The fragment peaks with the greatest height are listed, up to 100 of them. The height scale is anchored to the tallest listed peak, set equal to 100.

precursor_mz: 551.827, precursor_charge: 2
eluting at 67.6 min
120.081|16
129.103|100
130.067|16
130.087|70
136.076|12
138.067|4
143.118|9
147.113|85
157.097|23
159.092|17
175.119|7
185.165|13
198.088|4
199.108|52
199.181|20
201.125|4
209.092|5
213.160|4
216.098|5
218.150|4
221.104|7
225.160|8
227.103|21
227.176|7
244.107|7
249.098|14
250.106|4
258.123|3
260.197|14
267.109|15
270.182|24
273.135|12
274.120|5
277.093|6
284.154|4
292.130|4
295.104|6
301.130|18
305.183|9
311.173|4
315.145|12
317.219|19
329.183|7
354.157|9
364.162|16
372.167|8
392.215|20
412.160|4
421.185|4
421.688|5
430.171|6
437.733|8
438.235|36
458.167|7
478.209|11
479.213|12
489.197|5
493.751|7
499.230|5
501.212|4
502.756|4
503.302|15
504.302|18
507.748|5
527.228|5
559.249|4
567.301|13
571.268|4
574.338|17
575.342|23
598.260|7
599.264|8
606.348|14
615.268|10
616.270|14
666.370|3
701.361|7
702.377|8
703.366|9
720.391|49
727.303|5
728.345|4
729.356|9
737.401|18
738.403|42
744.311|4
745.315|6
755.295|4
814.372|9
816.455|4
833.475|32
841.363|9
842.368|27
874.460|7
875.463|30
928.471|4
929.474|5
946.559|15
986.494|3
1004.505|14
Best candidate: GVLLNTISSAK (0.99)
Elemental formula: C48H87N13O16; Calculated monoisotopic mass: 1101.6394 Da; Matched intensity: 35%; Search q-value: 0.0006; Measured neutral mass: 1101.639 Da
Fragment ions:
  129.103 a2
  130.087 y1-NH3
  147.113 y1
  157.097 b2
  201.125 y2-NH3
  218.150 y2
  270.182 b3
  305.183 y3
  311.173 internal LNT-H2O
  329.183 internal LNT
  392.215 y4
  606.348 y6
  702.377 y7-H2O
  703.366 y7-NH3
  720.391 y7
  816.455 y8-NH3
  833.475 y8
  946.559 y9

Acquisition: The material is from Bombyx mori. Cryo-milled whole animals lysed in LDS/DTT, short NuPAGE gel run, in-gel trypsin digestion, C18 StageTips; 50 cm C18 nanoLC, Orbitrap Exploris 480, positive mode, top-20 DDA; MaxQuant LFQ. Sample details: material: whole animal; time: pupa, day 3 post-pupation; stage: pupa. Cleavage enzyme: trypsin. The mass spectrometer used was Orbitrap Exploris 480, with HCD as the fragmentation method.